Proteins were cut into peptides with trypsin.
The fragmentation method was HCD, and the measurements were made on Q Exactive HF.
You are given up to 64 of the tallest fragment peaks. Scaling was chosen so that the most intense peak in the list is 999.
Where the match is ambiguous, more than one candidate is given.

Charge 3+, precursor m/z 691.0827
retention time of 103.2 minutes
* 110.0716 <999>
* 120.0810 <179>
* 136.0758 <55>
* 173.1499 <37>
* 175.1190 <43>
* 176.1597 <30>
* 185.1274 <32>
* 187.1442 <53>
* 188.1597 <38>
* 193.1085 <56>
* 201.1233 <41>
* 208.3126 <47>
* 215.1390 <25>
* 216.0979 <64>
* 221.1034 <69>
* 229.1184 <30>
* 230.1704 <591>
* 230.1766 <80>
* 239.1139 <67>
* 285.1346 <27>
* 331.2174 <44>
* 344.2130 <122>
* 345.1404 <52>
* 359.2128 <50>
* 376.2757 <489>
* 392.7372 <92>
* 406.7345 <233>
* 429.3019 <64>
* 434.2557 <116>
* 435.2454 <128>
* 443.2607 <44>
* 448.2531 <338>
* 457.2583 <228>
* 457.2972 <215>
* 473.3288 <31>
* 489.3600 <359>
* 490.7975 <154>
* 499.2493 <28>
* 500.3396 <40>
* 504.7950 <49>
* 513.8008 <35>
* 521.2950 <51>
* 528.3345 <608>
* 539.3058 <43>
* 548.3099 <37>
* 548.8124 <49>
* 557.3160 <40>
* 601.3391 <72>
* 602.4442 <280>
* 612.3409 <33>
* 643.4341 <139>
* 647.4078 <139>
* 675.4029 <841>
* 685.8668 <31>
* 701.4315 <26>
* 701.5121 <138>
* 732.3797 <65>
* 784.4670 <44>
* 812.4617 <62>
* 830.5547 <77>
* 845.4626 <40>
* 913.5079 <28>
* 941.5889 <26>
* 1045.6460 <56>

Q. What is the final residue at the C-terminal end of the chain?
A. Lysine, i.e. K.

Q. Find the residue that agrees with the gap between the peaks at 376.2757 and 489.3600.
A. Gap 113.0843: leucine or isoleucine (L/I), residue mass 113.0841.

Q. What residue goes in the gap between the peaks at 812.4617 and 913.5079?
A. The observed gap, 101.0462, agrees with the residue mass of threonine (T), 101.0477.

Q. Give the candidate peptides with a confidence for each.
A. [TMT6plex]-NLAFHTLSQEVLLK[TMT6plex], probability 0.99

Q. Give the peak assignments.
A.
110.0716 immonium H
675.4029 b4
528.3345 b3
230.1704 tag ion
376.2757 y1
489.3600 y2
448.2531 b6-H2O^2
602.4442 y3
406.7345 b5^2
457.2583 b6^2
457.2972 b2
120.0810 immonium F
647.4078 a4
701.5121 y4
344.2130 b1
830.5547 y5
221.1034 internal-HT-H2O
239.1139 internal-HT
429.3019 a2
216.0979 internal-SQ
812.4617 b5
1045.6460 y7
187.1442 internal-TL-CO
345.1404 internal-SQE
504.7950 b7-H2O^2
548.8124 b8-H2O^2 isotope
784.4670 a5
201.1233 internal-LS
557.3160 b8^2
500.3396 a3
548.3099 b8-H2O^2
513.8008 b7^2
612.3409 b9-H2O^2
185.1274 internal-LA
685.8668 b10^2
229.1184 internal-EV
913.5079 b6
285.1346 internal-FH
941.5889 y6-NH3
215.1390 internal-TL

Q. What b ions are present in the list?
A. b1, b2, b3, b4, b5, b6, b7, b8 and b10.